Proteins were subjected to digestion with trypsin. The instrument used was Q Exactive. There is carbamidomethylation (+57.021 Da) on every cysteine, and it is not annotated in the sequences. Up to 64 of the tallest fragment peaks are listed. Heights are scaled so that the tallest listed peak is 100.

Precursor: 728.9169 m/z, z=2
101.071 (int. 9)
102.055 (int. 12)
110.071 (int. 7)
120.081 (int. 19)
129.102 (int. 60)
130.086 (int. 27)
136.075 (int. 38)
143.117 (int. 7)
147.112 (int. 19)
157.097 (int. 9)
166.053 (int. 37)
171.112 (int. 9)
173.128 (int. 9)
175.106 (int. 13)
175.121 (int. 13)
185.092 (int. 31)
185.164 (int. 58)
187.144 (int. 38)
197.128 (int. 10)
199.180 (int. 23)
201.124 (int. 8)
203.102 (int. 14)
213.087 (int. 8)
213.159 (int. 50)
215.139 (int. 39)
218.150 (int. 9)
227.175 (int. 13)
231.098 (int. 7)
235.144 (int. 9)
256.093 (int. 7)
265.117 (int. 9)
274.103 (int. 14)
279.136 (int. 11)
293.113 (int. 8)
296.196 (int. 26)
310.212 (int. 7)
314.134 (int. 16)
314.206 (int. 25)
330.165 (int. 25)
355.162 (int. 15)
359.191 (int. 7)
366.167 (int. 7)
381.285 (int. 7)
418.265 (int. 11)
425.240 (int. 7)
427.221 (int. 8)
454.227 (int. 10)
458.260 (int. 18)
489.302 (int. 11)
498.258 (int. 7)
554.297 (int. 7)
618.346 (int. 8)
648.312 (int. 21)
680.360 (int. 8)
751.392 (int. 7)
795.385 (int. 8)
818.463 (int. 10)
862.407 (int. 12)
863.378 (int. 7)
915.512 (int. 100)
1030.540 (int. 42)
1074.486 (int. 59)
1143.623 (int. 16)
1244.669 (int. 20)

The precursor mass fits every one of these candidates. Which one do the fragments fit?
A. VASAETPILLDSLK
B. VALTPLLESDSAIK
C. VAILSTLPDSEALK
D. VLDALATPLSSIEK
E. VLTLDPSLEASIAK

E; VLTLDPSLEASIAK.

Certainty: near certain
Assignments: 102.055 imm E | 129.102 y1-H2O | 130.086 y1-NH3 | 147.112 y1 | 185.164 a2 | 201.124 y2-NH3 | 213.159 b2 | 218.150 y2 | 296.196 b3-H2O | 314.206 b3 | 330.165 TLD internal | 418.265 y4 | 427.221 TLDP internal | 458.260 y9²⁺ | 489.302 y5 | 498.258 PSLEA internal | 618.346 y6 | 818.463 y8 | 915.512 y9 | 1030.540 y10 | 1143.623 y11 | 1244.669 y12